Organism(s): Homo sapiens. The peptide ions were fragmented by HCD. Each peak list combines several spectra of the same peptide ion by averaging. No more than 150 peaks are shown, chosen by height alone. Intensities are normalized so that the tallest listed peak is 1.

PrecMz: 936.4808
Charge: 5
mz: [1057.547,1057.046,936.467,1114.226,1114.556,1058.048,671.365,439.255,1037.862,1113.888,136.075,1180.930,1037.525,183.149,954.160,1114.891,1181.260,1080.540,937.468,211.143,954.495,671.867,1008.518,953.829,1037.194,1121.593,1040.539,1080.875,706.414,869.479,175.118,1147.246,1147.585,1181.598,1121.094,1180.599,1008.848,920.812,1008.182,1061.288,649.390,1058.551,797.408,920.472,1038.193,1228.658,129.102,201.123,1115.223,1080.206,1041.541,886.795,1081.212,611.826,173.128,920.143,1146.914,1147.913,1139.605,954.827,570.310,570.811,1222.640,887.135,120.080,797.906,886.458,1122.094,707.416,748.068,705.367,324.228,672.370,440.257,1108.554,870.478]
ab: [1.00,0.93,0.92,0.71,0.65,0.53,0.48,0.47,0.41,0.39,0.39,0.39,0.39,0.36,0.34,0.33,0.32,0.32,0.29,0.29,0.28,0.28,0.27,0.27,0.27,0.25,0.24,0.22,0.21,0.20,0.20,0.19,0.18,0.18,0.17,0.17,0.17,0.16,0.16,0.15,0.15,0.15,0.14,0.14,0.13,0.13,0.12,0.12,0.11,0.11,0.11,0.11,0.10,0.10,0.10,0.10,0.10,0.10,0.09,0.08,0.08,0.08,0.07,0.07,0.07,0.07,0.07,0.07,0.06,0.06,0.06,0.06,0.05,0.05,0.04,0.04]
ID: PILDPLGYGNVTVTESYTTSDTLKPSVHVHDNRPASNVVVTER (99%)
Calculated monoisotopic mass: 4677.3675 Da; Intensity explained: 93%; Backbone bonds with an ion: 21 of 42; Source protein: Desmoglein-1 (DSG1, Q02413); Protein's organism: Homo sapiens; Order not fixed by the main ion series: P1-I2, P5-L6, G9-N10, S20-L23, P25-V29, H30-D31, N32-E42
Explained peaks:
  136.075 immonium Y
  173.128 internal VT-CO
  175.118 y1
  183.149 a2
  201.123 internal VT
  211.143 b2
  324.228 b3
  439.255 b4
  440.257 b4 13C
  649.390 b6
  671.365 y12^2
  671.867 y12^2 13C
  672.370 y12^2 13C2
  706.414 b7
  707.416 b7 13C
  797.408 y14^2
  797.906 y14^2 13C
  869.479 b8
  870.478 b8 13C
  886.458 y24^3
  886.795 y24^3 13C
  887.135 y24^3 13C2
  920.143 y25^3
  920.472 y25^3 13C
  920.812 y25^3 13C2
  936.467 prec^5
  953.829 y26^3
  954.160 y26^3 13C
  954.495 y26^3 13C2
  954.827 y26^3 13C3
  1008.182 y27^3
  1008.518 y27^3 13C
  1008.848 y27^3 13C2
  1037.194 y28^3
  1037.525 y28^3 13C
  1037.862 y28^3 13C2
  1038.193 y28^3 13C3
  1040.539 b10
  1041.541 b10 13C
  1057.046 y19^2
  1057.547 y19^2 13C
  1058.048 y19^2 13C2
  1058.551 y19^2 13C3
  1080.206 y29^3
  1080.540 y29^3 13C
  1080.875 y29^3 13C2
  1081.212 y29^3 13C3
  1113.888 y30^3
  1114.226 y30^3 13C
  1114.556 y30^3 13C2
  1114.891 y30^3 13C3
  1121.094 y20^2
  1121.593 y20^2 13C
  1122.094 y20^2 13C2
  1139.605 b11
  1146.914 y31^3
  1147.246 y31^3 13C
  1147.585 y31^3 13C2
  1147.913 y31^3 13C3
  1180.599 y32^3
  1180.930 y32^3 13C
  1181.260 y32^3 13C2
  1181.598 y32^3 13C3
  1222.640 b12-H2O